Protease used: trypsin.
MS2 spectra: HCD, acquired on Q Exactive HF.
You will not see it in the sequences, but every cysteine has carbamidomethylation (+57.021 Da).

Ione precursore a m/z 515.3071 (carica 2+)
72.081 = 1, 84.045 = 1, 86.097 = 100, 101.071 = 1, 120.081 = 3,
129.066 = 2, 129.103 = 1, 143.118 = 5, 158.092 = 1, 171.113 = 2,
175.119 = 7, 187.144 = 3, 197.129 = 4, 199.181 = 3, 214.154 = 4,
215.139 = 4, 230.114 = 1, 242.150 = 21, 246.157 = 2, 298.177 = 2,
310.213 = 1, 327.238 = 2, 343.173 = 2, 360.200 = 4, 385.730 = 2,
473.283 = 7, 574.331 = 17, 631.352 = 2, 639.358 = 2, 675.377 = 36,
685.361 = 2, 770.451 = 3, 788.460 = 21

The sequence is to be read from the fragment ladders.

Neutral precursor mass: 1028.600 Da, from m/z 515.3071 at charge 2+.

y fragments, read from the C-terminus, starting with one water and one proton (19.018):
y1 175.119: +156.101 = R
y2 246.157: +71.038 = A
y3 360.200: +114.043 = N
y4 473.283: +113.083 = L/I
y5 574.331: +101.048 = T
y6 675.377: +101.046 = T
y7 788.460: +113.083 = L/I
Difference between MH+ and the last y ion: 241.15 = a gap, perhaps L/I + Q

Take a proton (1.007) as the start and read the b series from the N-terminus:
b(n) 129.066: +128.059 = a gap, perhaps Q, or A + G
b(n) 242.150: +113.084 = L/I

These singly charged ions give only part of the sequence: [128.059 Da]LLTTLNAR. L = Leu or Ile.

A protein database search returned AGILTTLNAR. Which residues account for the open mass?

- AG: calculated 128.059, observed 128.059
Peptide mass: 1028.598 Da (calculated).

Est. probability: 0.99
Peak identities:
y(1) 175.119
y(2) 246.157
y(3) 360.200
y(4) 473.283
y(5) 574.331
y(6) 675.377
y(7) 788.460
b(2) 129.066
b(3) 242.150
y(1)-NH3 158.092
y(3)-NH3 343.173
y(7)-H2O 770.451
y(7)-H2O 2+ 385.730
a(2) 101.071
a(3) 214.154
GI-CO internal 143.118
GI internal 171.113
LT-CO internal 187.144
LT-H2O internal 197.129
LT internal 215.139
imm. L/I 86.097